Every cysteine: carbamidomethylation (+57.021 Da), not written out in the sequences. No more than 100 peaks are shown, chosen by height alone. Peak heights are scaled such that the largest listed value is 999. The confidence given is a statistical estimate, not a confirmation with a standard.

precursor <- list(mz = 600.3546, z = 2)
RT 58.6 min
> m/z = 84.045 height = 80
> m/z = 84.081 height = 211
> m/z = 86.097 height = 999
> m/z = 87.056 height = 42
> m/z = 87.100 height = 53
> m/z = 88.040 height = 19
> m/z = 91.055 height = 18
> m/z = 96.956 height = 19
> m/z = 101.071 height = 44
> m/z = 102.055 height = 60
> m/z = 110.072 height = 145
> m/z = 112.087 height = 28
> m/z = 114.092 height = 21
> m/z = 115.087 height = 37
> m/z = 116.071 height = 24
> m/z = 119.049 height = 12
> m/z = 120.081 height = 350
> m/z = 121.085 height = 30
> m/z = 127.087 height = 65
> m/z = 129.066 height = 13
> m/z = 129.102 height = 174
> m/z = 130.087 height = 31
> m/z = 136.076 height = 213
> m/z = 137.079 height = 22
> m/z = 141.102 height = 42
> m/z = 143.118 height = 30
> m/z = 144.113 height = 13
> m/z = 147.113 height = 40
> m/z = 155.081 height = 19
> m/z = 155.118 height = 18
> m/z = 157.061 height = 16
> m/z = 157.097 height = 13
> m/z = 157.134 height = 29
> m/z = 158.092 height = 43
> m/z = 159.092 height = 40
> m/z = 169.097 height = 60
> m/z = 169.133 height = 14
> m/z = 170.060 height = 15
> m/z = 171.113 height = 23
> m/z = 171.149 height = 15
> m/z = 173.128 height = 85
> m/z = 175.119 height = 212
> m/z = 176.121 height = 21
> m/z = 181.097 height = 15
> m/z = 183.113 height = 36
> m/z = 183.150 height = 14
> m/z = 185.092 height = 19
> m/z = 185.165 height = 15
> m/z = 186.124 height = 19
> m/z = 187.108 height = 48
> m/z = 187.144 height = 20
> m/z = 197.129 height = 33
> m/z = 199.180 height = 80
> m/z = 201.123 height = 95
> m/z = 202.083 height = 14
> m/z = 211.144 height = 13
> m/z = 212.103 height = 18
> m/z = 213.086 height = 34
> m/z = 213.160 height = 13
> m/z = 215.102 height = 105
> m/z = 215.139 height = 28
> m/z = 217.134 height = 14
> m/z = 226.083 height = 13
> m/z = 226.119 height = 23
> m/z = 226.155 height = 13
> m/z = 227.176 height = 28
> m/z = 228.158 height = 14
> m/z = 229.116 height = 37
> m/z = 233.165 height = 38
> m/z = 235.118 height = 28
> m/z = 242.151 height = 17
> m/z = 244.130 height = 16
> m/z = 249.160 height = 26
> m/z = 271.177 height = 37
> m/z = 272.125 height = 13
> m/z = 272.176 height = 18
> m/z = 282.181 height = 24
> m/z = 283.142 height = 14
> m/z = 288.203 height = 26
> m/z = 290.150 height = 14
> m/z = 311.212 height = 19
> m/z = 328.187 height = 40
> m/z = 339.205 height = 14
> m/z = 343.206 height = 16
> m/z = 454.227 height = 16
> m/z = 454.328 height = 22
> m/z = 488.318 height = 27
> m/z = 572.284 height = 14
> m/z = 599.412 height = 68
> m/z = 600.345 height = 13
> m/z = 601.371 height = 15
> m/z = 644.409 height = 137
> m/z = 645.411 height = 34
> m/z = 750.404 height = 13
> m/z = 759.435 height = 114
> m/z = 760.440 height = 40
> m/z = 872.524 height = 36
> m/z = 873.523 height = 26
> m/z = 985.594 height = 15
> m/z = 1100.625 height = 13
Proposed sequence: VDLLDGVSIIR 99%
PTMs: none; Calculated mass: 1198.6921 Da; Share of listed intensity explained: 41%; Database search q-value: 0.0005; Stretches of unproven order: G6-V7, S8-I9
Peak labels: 86.097 (imm(L/I)) | 175.119 (y1) | 644.409 (y6) | 759.435 (y7) | 215.102 (b2) | 87.100 (imm(L/I) iso1) | 187.108 (a2) | 158.092 (y1-NH3) | 328.187 (b3) | 760.440 (y7 iso1) | 271.177 (y2-NH3) | 872.524 (y8) | 645.411 (y6 iso1) | 112.087 (imm(R-NH3)) | 488.318 (y4) | 873.523 (y8 iso1) | 288.203 (y2) | 226.119 (int GVS-H2O) | 176.121 (y1 iso1) | 88.040 (imm(D)) | 244.130 (int GVS) | 985.594 (y9) | 1100.625 (y10) | 272.125 (int DGV)

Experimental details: The digest was prepared with trypsin. Fragment ions were generated by HCD.